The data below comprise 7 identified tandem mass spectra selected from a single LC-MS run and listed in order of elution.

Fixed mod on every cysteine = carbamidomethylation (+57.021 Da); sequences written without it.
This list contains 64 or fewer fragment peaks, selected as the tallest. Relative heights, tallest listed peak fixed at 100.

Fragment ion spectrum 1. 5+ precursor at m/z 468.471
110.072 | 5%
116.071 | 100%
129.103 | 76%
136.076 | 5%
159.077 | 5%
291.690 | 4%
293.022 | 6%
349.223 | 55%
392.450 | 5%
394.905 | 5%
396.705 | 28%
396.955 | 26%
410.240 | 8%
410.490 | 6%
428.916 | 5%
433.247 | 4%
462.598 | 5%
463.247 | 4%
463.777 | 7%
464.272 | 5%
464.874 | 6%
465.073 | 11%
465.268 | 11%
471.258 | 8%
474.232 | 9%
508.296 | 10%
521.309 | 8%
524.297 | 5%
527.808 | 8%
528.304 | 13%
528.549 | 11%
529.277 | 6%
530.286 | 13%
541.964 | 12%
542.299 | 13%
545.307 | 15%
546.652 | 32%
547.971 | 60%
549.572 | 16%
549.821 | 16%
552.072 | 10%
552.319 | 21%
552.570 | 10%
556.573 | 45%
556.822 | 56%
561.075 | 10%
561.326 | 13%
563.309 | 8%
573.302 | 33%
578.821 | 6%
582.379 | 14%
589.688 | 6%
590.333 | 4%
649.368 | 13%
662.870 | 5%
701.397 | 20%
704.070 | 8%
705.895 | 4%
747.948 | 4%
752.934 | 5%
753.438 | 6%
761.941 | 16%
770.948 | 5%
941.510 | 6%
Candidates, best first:
1) RDTTVKPGAKKDTKDSRPKLP | 0.99
Fragment ions:
110.072 | 5% [none]
116.071 | 100% [y1]
129.103 | 76% [none]
136.076 | 5% [none]
159.077 | 5% [none]
291.690 | 4% [none]
293.022 | 6% [none]
349.223 | 55% [y6 2+]
392.450 | 5% [none]
394.905 | 5% [b11 3+]
396.705 | 28% [none]
396.955 | 26% [none]
410.240 | 8% [none]
410.490 | 6% [none]
428.916 | 5% [y11 3+]
433.247 | 4% [b12 3+]
462.598 | 5% [none]
463.247 | 4% [none]
463.777 | 7% [none]
464.272 | 5% [none]
464.874 | 6% [p-H2O 5+]
465.073 | 11% [p-H2O 5+ M+1]
465.268 | 11% [none]
471.258 | 8% [none]
474.232 | 9% [b4]
508.296 | 10% [none]
521.309 | 8% [y9 2+]
524.297 | 5% [none]
527.808 | 8% [b10 2+]
528.304 | 13% [none]
528.549 | 11% [none]
529.277 | 6% [none]
530.286 | 13% [none]
541.964 | 12% [none]
542.299 | 13% [none]
545.307 | 15% [a5]
546.652 | 32% [y15 3+]
547.971 | 60% [b15 3+]
549.572 | 16% [none]
549.821 | 16% [none]
552.072 | 10% [none]
552.319 | 21% [none]
552.570 | 10% [none]
556.573 | 45% [none]
556.822 | 56% [none]
561.075 | 10% [none]
561.326 | 13% [none]
563.309 | 8% [none]
573.302 | 33% [b5]
578.821 | 6% [y10 2+]
582.379 | 14% [none]
589.688 | 6% [none]
590.333 | 4% [none]
649.368 | 13% [b12 2+]
662.870 | 5% [none]
701.397 | 20% [b6]
704.070 | 8% [b19 3+]
705.895 | 4% [none]
747.948 | 4% [none]
752.934 | 5% [none]
753.438 | 6% [none]
761.941 | 16% [y14-H2O 2+]
770.948 | 5% [y14 2+]
941.510 | 6% [none]

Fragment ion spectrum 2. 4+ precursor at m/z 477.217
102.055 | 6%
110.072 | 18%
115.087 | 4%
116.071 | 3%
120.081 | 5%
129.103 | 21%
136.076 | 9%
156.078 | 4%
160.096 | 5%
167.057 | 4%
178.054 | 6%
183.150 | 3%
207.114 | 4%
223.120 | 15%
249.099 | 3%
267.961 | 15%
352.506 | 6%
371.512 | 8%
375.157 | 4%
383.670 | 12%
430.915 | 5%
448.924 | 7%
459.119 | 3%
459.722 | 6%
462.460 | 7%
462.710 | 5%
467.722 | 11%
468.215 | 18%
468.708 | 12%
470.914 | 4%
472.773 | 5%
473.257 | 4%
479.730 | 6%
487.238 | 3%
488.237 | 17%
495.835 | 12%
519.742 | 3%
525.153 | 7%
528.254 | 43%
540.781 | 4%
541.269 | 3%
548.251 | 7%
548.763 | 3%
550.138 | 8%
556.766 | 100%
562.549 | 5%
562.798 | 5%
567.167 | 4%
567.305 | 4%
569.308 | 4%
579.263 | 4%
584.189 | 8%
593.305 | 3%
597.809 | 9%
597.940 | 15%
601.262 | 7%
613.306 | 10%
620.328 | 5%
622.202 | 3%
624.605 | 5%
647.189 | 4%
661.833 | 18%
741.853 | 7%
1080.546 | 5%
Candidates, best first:
1) NGDHCPLGPGRCCRLH | 0.99
Fragment ions:
102.055 | 6% [none]
110.072 | 18% [imm H]
115.087 | 4% [none]
116.071 | 3% [none]
120.081 | 5% [none]
129.103 | 21% [none]
136.076 | 9% [none]
156.078 | 4% [y1]
160.096 | 5% [none]
167.057 | 4% [none]
178.054 | 6% [none]
183.150 | 3% [none]
207.114 | 4% [none]
223.120 | 15% [none]
249.099 | 3% [none]
267.961 | 15% [none]
352.506 | 6% [y8 3+]
371.512 | 8% [y9 3+]
375.157 | 4% [none]
383.670 | 12% [none]
430.915 | 5% [none]
448.924 | 7% [none]
459.119 | 3% [none]
459.722 | 6% [none]
462.460 | 7% [none]
462.710 | 5% [none]
467.722 | 11% [none]
468.215 | 18% [none]
468.708 | 12% [none]
470.914 | 4% [none]
472.773 | 5% [none]
473.257 | 4% [none]
479.730 | 6% [y7 2+]
487.238 | 3% [none]
488.237 | 17% [none]
495.835 | 12% [none]
519.742 | 3% [y8-NH3 2+]
525.153 | 7% [none]
528.254 | 43% [y8 2+]
540.781 | 4% [none]
541.269 | 3% [none]
548.251 | 7% [y9-NH3 2+]
548.763 | 3% [none]
550.138 | 8% [none]
556.766 | 100% [y9 2+]
562.549 | 5% [none]
562.798 | 5% [none]
567.167 | 4% [b5-NH3]
567.305 | 4% [none]
569.308 | 4% [none]
579.263 | 4% [none]
584.189 | 8% [b5]
593.305 | 3% [none]
597.809 | 9% [none]
597.940 | 15% [y15 3+]
601.262 | 7% [none]
613.306 | 10% [y10 2+]
620.328 | 5% [none]
622.202 | 3% [none]
624.605 | 5% [none]
647.189 | 4% [none]
661.833 | 18% [y11 2+]
741.853 | 7% [y12 2+]
1080.546 | 5% [none]

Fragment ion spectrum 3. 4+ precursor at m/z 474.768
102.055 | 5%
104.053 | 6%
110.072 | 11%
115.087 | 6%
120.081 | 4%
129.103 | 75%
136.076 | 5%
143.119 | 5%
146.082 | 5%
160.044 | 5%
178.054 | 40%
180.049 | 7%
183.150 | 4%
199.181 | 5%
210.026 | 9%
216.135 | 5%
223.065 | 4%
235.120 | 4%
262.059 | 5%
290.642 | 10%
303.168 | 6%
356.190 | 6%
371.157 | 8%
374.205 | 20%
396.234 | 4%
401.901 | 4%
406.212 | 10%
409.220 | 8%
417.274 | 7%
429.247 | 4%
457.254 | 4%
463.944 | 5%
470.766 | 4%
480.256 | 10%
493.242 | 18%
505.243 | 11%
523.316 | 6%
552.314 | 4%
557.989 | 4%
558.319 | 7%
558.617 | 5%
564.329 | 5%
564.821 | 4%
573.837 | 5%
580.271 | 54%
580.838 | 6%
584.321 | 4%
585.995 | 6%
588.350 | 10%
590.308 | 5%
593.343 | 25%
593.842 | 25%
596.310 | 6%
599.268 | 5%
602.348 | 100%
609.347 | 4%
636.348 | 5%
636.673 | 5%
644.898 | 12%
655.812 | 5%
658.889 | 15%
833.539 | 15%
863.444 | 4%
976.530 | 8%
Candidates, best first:
1) KVLKQVHPDTGISSKAMG | 0.90
Fragment ions:
102.055 | 5% [none]
104.053 | 6% [imm M]
110.072 | 11% [imm H]
115.087 | 6% [none]
120.081 | 4% [none]
129.103 | 75% [none]
136.076 | 5% [none]
143.119 | 5% [none]
146.082 | 5% [none]
160.044 | 5% [none]
178.054 | 40% [none]
180.049 | 7% [none]
183.150 | 4% [none]
199.181 | 5% [none]
210.026 | 9% [none]
216.135 | 5% [internal SK]
223.065 | 4% [none]
235.120 | 4% [internal HP]
262.059 | 5% [none]
290.642 | 10% [y6 2+]
303.168 | 6% [internal SSK]
356.190 | 6% [none]
371.157 | 8% [internal PDTG]
374.205 | 20% [internal SSKA]
396.234 | 4% [none]
401.901 | 4% [b11 3+]
406.212 | 10% [y4]
409.220 | 8% [none]
417.274 | 7% [b7 2+]
429.247 | 4% [none]
457.254 | 4% [none]
463.944 | 5% [none]
470.766 | 4% [none]
480.256 | 10% [none]
493.242 | 18% [y5]
505.243 | 11% [none]
523.316 | 6% [b9 2+]
552.314 | 4% [none]
557.989 | 4% [none]
558.319 | 7% [none]
558.617 | 5% [none]
564.329 | 5% [none]
564.821 | 4% [none]
573.837 | 5% [b10 2+]
580.271 | 54% [y6]
580.838 | 6% [none]
584.321 | 4% [none]
585.995 | 6% [none]
588.350 | 10% [none]
590.308 | 5% [none]
593.343 | 25% [b11-H2O 2+]
593.842 | 25% [b11-H2O 2+ M+1]
596.310 | 6% [none]
599.268 | 5% [none]
602.348 | 100% [b11 2+]
609.347 | 4% [none]
636.348 | 5% [none]
636.673 | 5% [none]
644.898 | 12% [none]
655.812 | 5% [none]
658.889 | 15% [b12 2+]
833.539 | 15% [b7]
863.444 | 4% [none]
976.530 | 8% [none]

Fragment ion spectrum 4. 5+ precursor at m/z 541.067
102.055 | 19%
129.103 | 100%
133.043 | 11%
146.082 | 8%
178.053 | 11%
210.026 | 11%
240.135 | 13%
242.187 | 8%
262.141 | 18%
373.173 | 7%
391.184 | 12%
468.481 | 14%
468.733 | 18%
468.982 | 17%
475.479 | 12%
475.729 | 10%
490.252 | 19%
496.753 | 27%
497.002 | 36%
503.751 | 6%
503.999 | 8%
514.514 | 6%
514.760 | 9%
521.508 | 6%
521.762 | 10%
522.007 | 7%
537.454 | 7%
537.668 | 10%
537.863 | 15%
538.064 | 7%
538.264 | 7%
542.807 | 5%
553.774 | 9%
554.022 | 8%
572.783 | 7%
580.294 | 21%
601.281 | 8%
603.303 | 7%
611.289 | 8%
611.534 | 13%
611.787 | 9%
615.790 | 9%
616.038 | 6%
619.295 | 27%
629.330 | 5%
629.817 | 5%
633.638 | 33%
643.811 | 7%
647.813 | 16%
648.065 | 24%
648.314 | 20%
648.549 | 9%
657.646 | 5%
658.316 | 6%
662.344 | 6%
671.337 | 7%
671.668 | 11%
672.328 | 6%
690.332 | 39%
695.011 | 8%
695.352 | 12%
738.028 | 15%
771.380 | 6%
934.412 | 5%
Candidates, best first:
1) LKECCDKPLLEKSHCIAEVEKD | 0.98
Fragment ions:
102.055 | 19% [imm E]
129.103 | 100% [none]
133.043 | 11% [imm C(cam)]
146.082 | 8% [none]
178.053 | 11% [none]
210.026 | 11% [none]
240.135 | 13% [none]
242.187 | 8% [b2]
262.141 | 18% [y2]
373.173 | 7% [y3-H2O]
391.184 | 12% [y3]
468.481 | 14% [none]
468.733 | 18% [none]
468.982 | 17% [none]
475.479 | 12% [none]
475.729 | 10% [none]
490.252 | 19% [y4]
496.753 | 27% [none]
497.002 | 36% [none]
503.751 | 6% [none]
503.999 | 8% [none]
514.514 | 6% [none]
514.760 | 9% [none]
521.508 | 6% [none]
521.762 | 10% [none]
522.007 | 7% [none]
537.454 | 7% [none]
537.668 | 10% [none]
537.863 | 15% [none]
538.064 | 7% [none]
538.264 | 7% [none]
542.807 | 5% [none]
553.774 | 9% [none]
554.022 | 8% [none]
572.783 | 7% [b9 2+]
580.294 | 21% [b14 3+]
601.281 | 8% [y5-H2O]
603.303 | 7% [none]
611.289 | 8% [none]
611.534 | 13% [none]
611.787 | 9% [none]
615.790 | 9% [none]
616.038 | 6% [none]
619.295 | 27% [y5]
629.330 | 5% [none]
629.817 | 5% [none]
633.638 | 33% [b15 3+]
643.811 | 7% [none]
647.813 | 16% [none]
648.065 | 24% [none]
648.314 | 20% [none]
648.549 | 9% [none]
657.646 | 5% [none]
658.316 | 6% [y11 2+]
662.344 | 6% [none]
671.337 | 7% [b16 3+]
671.668 | 11% [b16 3+ M+1]
672.328 | 6% [y6-H2O]
690.332 | 39% [y6]
695.011 | 8% [b17 3+]
695.352 | 12% [none]
738.028 | 15% [b18 3+]
771.380 | 6% [none]
934.412 | 5% [b7]

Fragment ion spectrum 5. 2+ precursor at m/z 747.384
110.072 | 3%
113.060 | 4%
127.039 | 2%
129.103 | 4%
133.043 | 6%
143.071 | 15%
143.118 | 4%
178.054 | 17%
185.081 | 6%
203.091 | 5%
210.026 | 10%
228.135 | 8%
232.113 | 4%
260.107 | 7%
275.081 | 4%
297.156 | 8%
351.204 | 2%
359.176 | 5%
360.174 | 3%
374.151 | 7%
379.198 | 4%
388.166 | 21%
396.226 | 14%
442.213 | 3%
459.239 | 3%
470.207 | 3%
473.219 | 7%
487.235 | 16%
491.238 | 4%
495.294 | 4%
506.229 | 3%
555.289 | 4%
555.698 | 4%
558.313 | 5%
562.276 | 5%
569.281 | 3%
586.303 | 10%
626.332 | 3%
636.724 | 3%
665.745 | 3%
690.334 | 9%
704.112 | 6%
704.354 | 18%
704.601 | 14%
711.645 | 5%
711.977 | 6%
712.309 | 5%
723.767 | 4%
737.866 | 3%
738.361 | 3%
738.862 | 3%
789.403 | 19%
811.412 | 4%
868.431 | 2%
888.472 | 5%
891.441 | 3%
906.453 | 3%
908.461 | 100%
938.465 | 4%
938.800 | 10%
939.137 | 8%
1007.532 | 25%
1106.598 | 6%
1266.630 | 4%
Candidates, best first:
1) LNCVVPGQAHAQVT | 0.99
Fragment ions:
110.072 | 3% [imm H]
113.060 | 4% [none]
127.039 | 2% [none]
129.103 | 4% [none]
133.043 | 6% [imm C(cam)]
143.071 | 15% [none]
143.118 | 4% [none]
178.054 | 17% [none]
185.081 | 6% [none]
203.091 | 5% [none]
210.026 | 10% [none]
228.135 | 8% [b2]
232.113 | 4% [internal CV-CO]
260.107 | 7% [internal CV]
275.081 | 4% [internal NC]
297.156 | 8% [none]
351.204 | 2% [none]
359.176 | 5% [internal CVV]
360.174 | 3% [a3]
374.151 | 7% [internal NCV]
379.198 | 4% [none]
388.166 | 21% [b3]
396.226 | 14% [none]
442.213 | 3% [none]
459.239 | 3% [a4]
470.207 | 3% [b4-NH3]
473.219 | 7% [internal NCVV]
487.235 | 16% [b4]
491.238 | 4% [internal PGQAH]
495.294 | 4% [none]
506.229 | 3% [none]
555.289 | 4% [y5]
555.698 | 4% [none]
558.313 | 5% [none]
562.276 | 5% [internal PGQAHA]
569.281 | 3% [b5-NH3]
586.303 | 10% [b5]
626.332 | 3% [y6]
636.724 | 3% [none]
665.745 | 3% [none]
690.334 | 9% [none]
704.112 | 6% [none]
704.354 | 18% [none]
704.601 | 14% [none]
711.645 | 5% [none]
711.977 | 6% [none]
712.309 | 5% [none]
723.767 | 4% [none]
737.866 | 3% [none]
738.361 | 3% [none]
738.862 | 3% [p-NH3 2+]
789.403 | 19% [none]
811.412 | 4% [y8]
868.431 | 2% [b8]
888.472 | 5% [none]
891.441 | 3% [y9-NH3]
906.453 | 3% [none]
908.461 | 100% [y9]
938.465 | 4% [none]
938.800 | 10% [none]
939.137 | 8% [none]
1007.532 | 25% [y10]
1106.598 | 6% [y11]
1266.630 | 4% [y12]

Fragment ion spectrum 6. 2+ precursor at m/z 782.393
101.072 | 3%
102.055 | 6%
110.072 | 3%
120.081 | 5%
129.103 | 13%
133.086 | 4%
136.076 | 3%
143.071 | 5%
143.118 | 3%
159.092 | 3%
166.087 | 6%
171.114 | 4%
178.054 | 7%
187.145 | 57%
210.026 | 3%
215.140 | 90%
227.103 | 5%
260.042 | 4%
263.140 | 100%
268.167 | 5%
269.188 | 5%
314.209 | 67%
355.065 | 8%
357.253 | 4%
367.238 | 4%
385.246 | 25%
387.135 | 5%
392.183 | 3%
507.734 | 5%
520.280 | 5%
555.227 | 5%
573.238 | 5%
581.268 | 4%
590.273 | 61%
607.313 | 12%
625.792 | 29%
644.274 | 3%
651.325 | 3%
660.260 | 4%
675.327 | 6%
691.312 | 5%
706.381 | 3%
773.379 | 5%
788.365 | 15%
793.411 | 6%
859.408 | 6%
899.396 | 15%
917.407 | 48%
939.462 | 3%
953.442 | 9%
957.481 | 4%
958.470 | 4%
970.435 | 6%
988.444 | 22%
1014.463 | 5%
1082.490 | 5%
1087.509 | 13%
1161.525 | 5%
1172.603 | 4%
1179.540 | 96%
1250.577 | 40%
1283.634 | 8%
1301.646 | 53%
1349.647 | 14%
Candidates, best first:
1) TLVAPECSVSKEPF | 0.99
Fragment ions:
101.072 | 3% [none]
102.055 | 6% [imm E]
110.072 | 3% [none]
120.081 | 5% [imm F]
129.103 | 13% [none]
133.086 | 4% [none]
136.076 | 3% [none]
143.071 | 5% [none]
143.118 | 3% [internal VA-CO]
159.092 | 3% [none]
166.087 | 6% [y1]
171.114 | 4% [internal VA]
178.054 | 7% [none]
187.145 | 57% [a2]
210.026 | 3% [none]
215.140 | 90% [b2]
227.103 | 5% [internal PE]
260.042 | 4% [none]
263.140 | 100% [y2]
268.167 | 5% [internal VAP]
269.188 | 5% [none]
314.209 | 67% [b3]
355.065 | 8% [none]
357.253 | 4% [a4]
367.238 | 4% [b4-H2O]
385.246 | 25% [b4]
387.135 | 5% [internal PEC]
392.183 | 3% [y3]
507.734 | 5% [none]
520.280 | 5% [y4]
555.227 | 5% [none]
573.238 | 5% [internal PECSV]
581.268 | 4% [y10-H2O 2+]
590.273 | 61% [y10 2+]
607.313 | 12% [y5]
625.792 | 29% [y11 2+]
644.274 | 3% [none]
651.325 | 3% [b12 2+]
660.260 | 4% [none]
675.327 | 6% [y12 2+]
691.312 | 5% [none]
706.381 | 3% [y6]
773.379 | 5% [none]
788.365 | 15% [none]
793.411 | 6% [y7]
859.408 | 6% [none]
899.396 | 15% [none]
917.407 | 48% [none]
939.462 | 3% [b9-H2O]
953.442 | 9% [y8]
957.481 | 4% [b9]
958.470 | 4% [none]
970.435 | 6% [none]
988.444 | 22% [none]
1014.463 | 5% [none]
1082.490 | 5% [y9]
1087.509 | 13% [none]
1161.525 | 5% [y10-H2O]
1172.603 | 4% [b11]
1179.540 | 96% [y10]
1250.577 | 40% [y11]
1283.634 | 8% [b12-H2O]
1301.646 | 53% [b12]
1349.647 | 14% [y12]

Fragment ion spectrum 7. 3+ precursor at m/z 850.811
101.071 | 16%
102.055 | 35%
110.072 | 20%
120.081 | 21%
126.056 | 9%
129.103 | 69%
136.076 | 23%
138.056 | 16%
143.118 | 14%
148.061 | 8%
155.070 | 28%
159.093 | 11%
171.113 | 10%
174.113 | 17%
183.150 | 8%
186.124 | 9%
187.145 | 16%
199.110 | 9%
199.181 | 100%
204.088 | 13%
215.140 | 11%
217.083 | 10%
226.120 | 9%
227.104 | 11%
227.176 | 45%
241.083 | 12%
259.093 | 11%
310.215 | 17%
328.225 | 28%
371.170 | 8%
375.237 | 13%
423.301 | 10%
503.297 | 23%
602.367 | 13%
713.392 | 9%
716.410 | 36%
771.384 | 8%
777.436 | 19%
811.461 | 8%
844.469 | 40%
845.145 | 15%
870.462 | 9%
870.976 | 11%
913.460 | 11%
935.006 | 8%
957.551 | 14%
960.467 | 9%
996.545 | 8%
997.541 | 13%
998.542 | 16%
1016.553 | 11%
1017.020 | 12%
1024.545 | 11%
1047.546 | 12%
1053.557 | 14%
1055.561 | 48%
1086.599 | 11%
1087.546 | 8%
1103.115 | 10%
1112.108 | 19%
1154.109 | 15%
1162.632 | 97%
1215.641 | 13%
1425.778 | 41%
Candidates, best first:
1) LITINQQWKPIEELQNVQRVT | 0.99
Fragment ions:
101.071 | 16% [imm Q]
102.055 | 35% [y1-H2O]
110.072 | 20% [none]
120.081 | 21% [none]
126.056 | 9% [none]
129.103 | 69% [none]
136.076 | 23% [none]
138.056 | 16% [none]
143.118 | 14% [none]
148.061 | 8% [none]
155.070 | 28% [none]
159.093 | 11% [imm W]
171.113 | 10% [none]
174.113 | 17% [none]
183.150 | 8% [none]
186.124 | 9% [none]
187.145 | 16% [internal IT-CO]
199.110 | 9% [none]
199.181 | 100% [a2]
204.088 | 13% [none]
215.140 | 11% [internal IT]
217.083 | 10% [none]
226.120 | 9% [none]
227.104 | 11% [none]
227.176 | 45% [b2]
241.083 | 12% [internal EE-H2O]
259.093 | 11% [internal EE]
310.215 | 17% [b3-H2O]
328.225 | 28% [b3]
371.170 | 8% [internal NQQ]
375.237 | 13% [y3]
423.301 | 10% [b4-H2O]
503.297 | 23% [y4]
602.367 | 13% [y5]
713.392 | 9% [y12 2+]
716.410 | 36% [y6]
771.384 | 8% [none]
777.436 | 19% [y13 2+]
811.461 | 8% [b7]
844.469 | 40% [y7]
845.145 | 15% [p-NH3 3+]
870.462 | 9% [none]
870.976 | 11% [none]
913.460 | 11% [none]
935.006 | 8% [none]
957.551 | 14% [y8]
960.467 | 9% [none]
996.545 | 8% [none]
997.541 | 13% [b8]
998.542 | 16% [y16 2+]
1016.553 | 11% [none]
1017.020 | 12% [none]
1024.545 | 11% [none]
1047.546 | 12% [none]
1053.557 | 14% [none]
1055.561 | 48% [y17 2+]
1086.599 | 11% [y9]
1087.546 | 8% [none]
1103.115 | 10% [none]
1112.108 | 19% [y18 2+]
1154.109 | 15% [y19-NH3 2+]
1162.632 | 97% [y19 2+]
1215.641 | 13% [y10]
1425.778 | 41% [y12]

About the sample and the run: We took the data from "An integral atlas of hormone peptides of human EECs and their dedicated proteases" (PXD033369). The sample was sourced from Homo sapiens. Human ileum-derived organoids with doxycycline-inducible NEUROG3 were differentiated into enteroendocrine cells to study prohormone processing. CRISPR-Cas9 knockouts of hormone-processing proteases (PCSK1, PCSK2, PCSK1/PCSK2, CPE, CPB1 and others) were compared with parental and wild-type sibling clones by peptidomics of intracellular lysates and stimulated secretomes, in technical triplicates. Experimental condition: genotype: wild type. Protease: none. The spectra were recorded on Orbitrap Exploris 480.